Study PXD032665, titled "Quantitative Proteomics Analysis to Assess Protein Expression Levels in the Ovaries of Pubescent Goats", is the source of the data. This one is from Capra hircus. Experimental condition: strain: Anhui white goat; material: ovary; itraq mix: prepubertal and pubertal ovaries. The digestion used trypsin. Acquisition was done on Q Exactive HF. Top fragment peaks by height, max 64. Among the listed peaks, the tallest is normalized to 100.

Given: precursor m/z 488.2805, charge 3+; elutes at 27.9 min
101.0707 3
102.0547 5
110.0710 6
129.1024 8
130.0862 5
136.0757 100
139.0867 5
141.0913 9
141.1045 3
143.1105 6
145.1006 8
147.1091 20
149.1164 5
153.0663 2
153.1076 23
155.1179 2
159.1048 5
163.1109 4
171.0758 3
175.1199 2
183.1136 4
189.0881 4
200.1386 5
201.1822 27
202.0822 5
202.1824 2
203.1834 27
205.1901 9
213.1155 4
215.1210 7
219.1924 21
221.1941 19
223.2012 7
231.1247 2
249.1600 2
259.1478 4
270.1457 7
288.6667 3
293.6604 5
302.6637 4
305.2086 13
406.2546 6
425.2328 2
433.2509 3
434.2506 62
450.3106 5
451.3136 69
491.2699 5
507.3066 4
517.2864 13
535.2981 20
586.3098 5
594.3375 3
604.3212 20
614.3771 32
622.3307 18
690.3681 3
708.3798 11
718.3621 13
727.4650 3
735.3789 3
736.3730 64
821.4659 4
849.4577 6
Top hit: (+304.21)-ETSNLYK(+304.21) (near certain)
PTMs: an iTRAQ 8-plex tag on the N-terminus and an iTRAQ 8-plex tag on K7; Theoretical neutral mass: 1461.8289 Da; Explained intensity: 60%; Bond coverage: 6 of 6
What each peak is:
y1+	451.31
y2+	614.38
y3+	727.47
b1+	434.25
b2+	535.30
b3+	622.33
b4+	736.37
b5+	849.46
b2-H2O+	517.29
b3-H2O+	604.32
b4-H2O+	718.36
a1+	406.25
a2+	507.31
a3+	594.34
a4+	708.38
a5+	821.47
int. SN	202.08
immonium E	102.05
immonium Y	136.08
cleaved tag	305.21